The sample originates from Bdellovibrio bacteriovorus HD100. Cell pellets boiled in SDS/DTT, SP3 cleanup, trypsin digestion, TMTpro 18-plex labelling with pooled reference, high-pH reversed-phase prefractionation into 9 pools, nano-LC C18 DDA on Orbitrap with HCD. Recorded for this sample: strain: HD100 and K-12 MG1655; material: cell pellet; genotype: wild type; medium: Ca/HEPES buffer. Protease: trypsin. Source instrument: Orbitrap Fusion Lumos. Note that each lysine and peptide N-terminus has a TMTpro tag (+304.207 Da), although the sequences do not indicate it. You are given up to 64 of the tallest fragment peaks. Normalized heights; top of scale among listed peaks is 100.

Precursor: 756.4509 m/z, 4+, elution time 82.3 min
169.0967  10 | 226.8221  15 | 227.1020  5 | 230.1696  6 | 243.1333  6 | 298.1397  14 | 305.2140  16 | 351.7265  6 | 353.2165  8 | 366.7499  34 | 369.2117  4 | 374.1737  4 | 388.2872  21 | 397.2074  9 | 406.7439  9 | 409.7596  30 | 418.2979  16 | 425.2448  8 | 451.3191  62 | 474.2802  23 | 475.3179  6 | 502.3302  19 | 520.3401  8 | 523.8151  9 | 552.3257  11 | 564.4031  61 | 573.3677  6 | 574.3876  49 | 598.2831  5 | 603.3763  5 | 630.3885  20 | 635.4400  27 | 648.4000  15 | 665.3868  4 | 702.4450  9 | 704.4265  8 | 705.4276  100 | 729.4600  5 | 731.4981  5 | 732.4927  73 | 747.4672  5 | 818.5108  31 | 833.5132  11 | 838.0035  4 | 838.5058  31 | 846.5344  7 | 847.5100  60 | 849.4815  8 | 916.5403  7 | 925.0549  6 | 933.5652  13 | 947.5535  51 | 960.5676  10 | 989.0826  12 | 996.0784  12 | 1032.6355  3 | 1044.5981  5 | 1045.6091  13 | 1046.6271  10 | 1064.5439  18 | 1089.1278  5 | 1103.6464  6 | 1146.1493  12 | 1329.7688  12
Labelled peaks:
ion	m/z
y1	451.32
y2	564.40
y3	635.44
y4	732.49
y4^2+	366.75
y5	846.53
y6	933.57
y7	1032.64
y10	1329.77
y10^2+	665.39
y12^2+	925.05
y14^2+	989.08
b1	418.30
b2	475.32
b3	574.39
b4	705.43
b5	818.51
b6	947.55
b7	1046.63
b8	1103.65
b11^2+	847.51
b14^2+	996.08
b15^2+	1045.61
b16^2+	1089.13
b17^2+	1146.15
y6-17	916.54
b11-18^2+	838.51
int(PA)	169.10
int(PE)	227.10
int(IE)	243.13
int(PEA)	298.14
int(MIE)	374.17
int(PEAV)	397.21
int(SK-18)	502.33
int(SK)	520.34
int(PEAVSN)	598.28
int(GASK)	648.40
whole tag	305.21
Peptide: IGVMIEVGASKPEAVSNPALK
Probability correct: 99%
Modifications: only the fixed ones | Calculated monoisotopic mass: 3021.7718 Da | Error: +0.9 ppm | Explained intensity: 76% | Backbone bonds with an ion: 17 of 20 | From protein: Elongation factor Ts (tsf, P61331) | Protein's organism: Bdellovibrio bacteriovorus | Measured neutral mass: 3021.774 Da
Looks chimeric with: LNAVM[Oxidation]IQIPIGLEDQHR [z=3] - b3 603.38, b4 702.45, b5 849.48, y9 1064.54